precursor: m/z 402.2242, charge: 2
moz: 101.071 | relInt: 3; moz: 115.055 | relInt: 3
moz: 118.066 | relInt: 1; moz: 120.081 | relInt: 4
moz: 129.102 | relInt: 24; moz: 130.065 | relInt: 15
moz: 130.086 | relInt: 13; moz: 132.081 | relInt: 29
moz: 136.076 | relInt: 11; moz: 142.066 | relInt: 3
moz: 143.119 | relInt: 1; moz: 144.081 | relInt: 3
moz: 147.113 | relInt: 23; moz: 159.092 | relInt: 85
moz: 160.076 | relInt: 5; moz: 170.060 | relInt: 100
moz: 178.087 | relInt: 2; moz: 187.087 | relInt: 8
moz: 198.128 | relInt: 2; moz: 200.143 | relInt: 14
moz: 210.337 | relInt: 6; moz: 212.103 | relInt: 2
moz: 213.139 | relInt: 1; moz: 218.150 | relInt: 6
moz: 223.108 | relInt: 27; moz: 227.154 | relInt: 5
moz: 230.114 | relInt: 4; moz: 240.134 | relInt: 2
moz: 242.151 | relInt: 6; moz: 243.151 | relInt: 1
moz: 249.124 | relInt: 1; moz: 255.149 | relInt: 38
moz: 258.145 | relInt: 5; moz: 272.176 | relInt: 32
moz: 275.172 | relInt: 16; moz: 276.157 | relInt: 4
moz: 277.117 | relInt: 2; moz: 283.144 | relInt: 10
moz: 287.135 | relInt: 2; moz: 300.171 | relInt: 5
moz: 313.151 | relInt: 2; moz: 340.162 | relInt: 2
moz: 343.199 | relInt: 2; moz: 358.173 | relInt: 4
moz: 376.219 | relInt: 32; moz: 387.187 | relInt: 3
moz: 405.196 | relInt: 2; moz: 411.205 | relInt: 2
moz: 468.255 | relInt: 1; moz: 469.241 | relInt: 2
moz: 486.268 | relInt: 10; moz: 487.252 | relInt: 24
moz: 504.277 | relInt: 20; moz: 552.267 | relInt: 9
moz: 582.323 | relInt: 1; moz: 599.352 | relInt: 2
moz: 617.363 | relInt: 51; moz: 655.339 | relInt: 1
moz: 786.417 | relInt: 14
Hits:
  WLQTGAK | 99%
Formula: C37H58N10O10; Theoretical neutral mass: 802.4337 Da; Precursor mass error: +0.1 ppm; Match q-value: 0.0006; Protein: Small ribosomal subunit protein bS16 (rpsP, P21474); Observed mass: 802.434 Da; Order not fixed by the main ion series: none
Interpreted peaks:
101.071	imm. Q
129.102	y1-H2O
130.086	y1-NH3
147.113	y1
159.092	imm. W
212.103	internal QT-H2O
218.150	y2
230.114	internal QT
242.151	internal LQ
258.145	y3-NH3
272.176	a2
275.172	y3
287.135	internal QTG
300.171	b2
343.199	internal LQT
358.173	internal QTGA
376.219	y4
411.205	b3-NH3
486.268	y5-H2O
487.252	y5-NH3
504.277	y5
599.352	y6-H2O
617.363	y6

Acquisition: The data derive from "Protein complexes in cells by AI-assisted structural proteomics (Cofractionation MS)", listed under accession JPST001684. Sample species: Bacillus subtilis subsp. subtilis str. 168. Experimental condition: strain: 168. Proteolytic enzyme: trypsin. Tandem mass spectra were obtained on Q Exactive.